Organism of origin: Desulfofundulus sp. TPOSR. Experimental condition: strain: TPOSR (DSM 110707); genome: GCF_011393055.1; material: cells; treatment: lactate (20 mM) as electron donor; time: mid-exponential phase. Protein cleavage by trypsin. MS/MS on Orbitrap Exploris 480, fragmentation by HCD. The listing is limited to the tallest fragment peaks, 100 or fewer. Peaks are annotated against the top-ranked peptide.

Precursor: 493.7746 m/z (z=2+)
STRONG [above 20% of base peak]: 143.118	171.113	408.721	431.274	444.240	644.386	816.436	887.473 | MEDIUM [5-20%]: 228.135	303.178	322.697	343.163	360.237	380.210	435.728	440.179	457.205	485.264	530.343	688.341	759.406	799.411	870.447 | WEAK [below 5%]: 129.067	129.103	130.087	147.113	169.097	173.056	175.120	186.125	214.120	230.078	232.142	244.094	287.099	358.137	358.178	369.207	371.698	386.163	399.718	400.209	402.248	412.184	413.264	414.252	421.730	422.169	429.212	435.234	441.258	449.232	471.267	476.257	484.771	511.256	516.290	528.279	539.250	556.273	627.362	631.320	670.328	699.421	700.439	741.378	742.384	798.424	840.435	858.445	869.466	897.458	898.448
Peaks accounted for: 129.067 is internal AG; 129.103 is y1-H2O; 130.087 is y1-NH3; 143.118 is a2; 147.113 is y1; 171.113 is b2; 173.056 is internal GD; 186.125 is internal NV-CO; 214.120 is internal NV; 228.135 is b3; 230.078 is internal DN; 244.094 is internal AGD; 287.099 is internal GDN; 322.697 is y6²⁺; 343.163 is b4; 358.137 is internal AGDN; 360.237 is y3; 371.698 is y7-NH3²⁺; 380.210 is y7²⁺; 399.718 is y8-H2O²⁺; 400.209 is y8-NH3²⁺; 408.721 is y8²⁺; 413.264 is y4-H2O; 414.252 is y4-NH3; 429.212 is a5; 431.274 is y4; 435.234 is y9-H2O²⁺; 435.728 is y9-NH3²⁺; 440.179 is b5-NH3; 444.240 is y9²⁺; 457.205 is b5; 484.771 is precursor-H2O²⁺; 485.264 is precursor-NH3²⁺; 528.279 is a6; 530.343 is y5; 539.250 is b6-NH3; 556.273 is b6; 627.362 is y6-NH3; 644.386 is y6; 742.384 is y7-NH3; 798.424 is y8-H2O; 799.411 is y8-NH3; 816.436 is y8; 840.435 is b9; 869.466 is y9-H2O; 870.447 is y9-NH3; 887.473 is y9
Putative peptide: VAGDNVAGRK [confident, 99%]
Formula: C40H71N15O14
Theoretical neutral mass: 985.5305 Da
Error: +4.2 ppm
Observed mass: 985.535 Da
Stretches of unproven order: G8-R9